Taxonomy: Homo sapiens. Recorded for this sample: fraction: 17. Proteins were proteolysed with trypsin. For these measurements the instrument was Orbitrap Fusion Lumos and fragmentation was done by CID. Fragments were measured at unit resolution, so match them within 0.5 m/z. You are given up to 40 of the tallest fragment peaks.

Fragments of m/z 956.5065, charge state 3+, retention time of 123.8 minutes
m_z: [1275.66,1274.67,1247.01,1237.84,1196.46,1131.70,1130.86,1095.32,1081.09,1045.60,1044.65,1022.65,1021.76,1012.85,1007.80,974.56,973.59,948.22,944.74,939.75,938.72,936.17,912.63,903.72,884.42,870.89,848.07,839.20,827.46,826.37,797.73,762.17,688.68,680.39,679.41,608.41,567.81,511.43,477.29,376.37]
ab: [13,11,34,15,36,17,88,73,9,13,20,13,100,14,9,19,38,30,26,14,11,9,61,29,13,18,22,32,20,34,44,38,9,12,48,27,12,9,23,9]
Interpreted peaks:
* 376.37 = y1 +K[+229.1629]
* 477.29 = y2 +T
* 608.41 = y3 +M
* 679.41 = y4 +A
* 826.37 = y5 +F
* 973.59 = y6 +F
* 1044.65 = y7 +A
* 1274.67 = y9 +TE
* 839.20 = y13++
* 884.42 = b6
* 511.43 = b7++ +H
* 567.81 = b8++ +L
* 762.17 = b12++
* 797.73 = b13++ +A
* 848.07 = b14++ +T
* 912.63 = b15++ +E
* 948.22 = b16++ +A
* 1021.76 = b17++ +F
* 1095.32 = b18++ +F
* 1130.86 = b19++ +A
* 1196.46 = b20++ +M
* 1247.01 = b21++ +T
* 1275.66 = b10-NH3
* 903.72 = b15-H2O++
* 1237.84 = b21-H2O++
* 680.39 = y4 M+1
* 827.46 = y5 M+1
* 974.56 = y6 M+1
* 1045.60 = y7 M+1
Likeliest peptide: [+229.1629]-LINQGEHLGTTEATEAFFAMTK[+229.1629] - 99%
PTMs: a TMT 6/10/11-plex tag on the N-terminus and a TMT 6/10/11-plex tag on K22
Molecular formula: C122[13C]8H205N29[15N]2O39S
Error: +1.3 ppm
Cleavages seen: 14 of 21
Source protein: Coatomer subunit gamma-1 (COPG1, Q9Y678)
Position in protein: 54-75
Cleavage: one end was not made by the enzyme
Order taken from the database: L1-E6, T10-E12